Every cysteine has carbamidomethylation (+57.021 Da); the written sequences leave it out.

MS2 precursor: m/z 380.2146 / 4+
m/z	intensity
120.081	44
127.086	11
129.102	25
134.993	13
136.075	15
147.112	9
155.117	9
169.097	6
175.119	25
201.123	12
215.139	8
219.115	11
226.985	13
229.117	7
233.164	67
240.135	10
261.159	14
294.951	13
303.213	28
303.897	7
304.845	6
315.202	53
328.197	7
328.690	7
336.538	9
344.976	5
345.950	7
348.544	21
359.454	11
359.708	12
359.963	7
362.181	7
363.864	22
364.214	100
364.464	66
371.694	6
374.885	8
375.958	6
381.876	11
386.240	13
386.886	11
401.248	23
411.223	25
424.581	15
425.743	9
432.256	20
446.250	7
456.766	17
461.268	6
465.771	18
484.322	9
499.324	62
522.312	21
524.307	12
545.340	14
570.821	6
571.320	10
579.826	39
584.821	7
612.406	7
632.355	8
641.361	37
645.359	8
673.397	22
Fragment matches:
y(1): 175.12
a(2): 219.12
y(2): 303.21
y(5)-18(2+): 328.20
y(5)-17(2+): 328.69
y(8)(3+): 348.54
prec-64(4+): 364.21
prec-64(4+)+i: 364.46
prec-17(4+): 375.96
y(9)(3+): 386.89
y(6)(2+): 401.25
b(4)-64: 411.22
y(10)(3+): 424.58
y(3): 432.26
y(7)-18(2+): 456.77
y(7)(2+): 465.77
y(8)(2+): 522.31
b(5)-64: 524.31
y(4): 545.34
y(9)-18(2+): 570.82
y(9)(2+): 579.83
y(5): 673.40
Sequences that fit:
  M[+15.9949]VIDLEKQIEKR (prob. 0.99)
PTMs: oxidation on M1
Chemical formula: C65H116N18O21S
Mass error: +0.6 ppm
Bonds covered: 10 of 11
Taxon: Homo sapiens
Order not fixed by the main ion series: M1-V2

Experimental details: Source organism: Homo sapiens. Proteins were proteolysed with trypsin. The spectra were recorded with HCD fragmentation.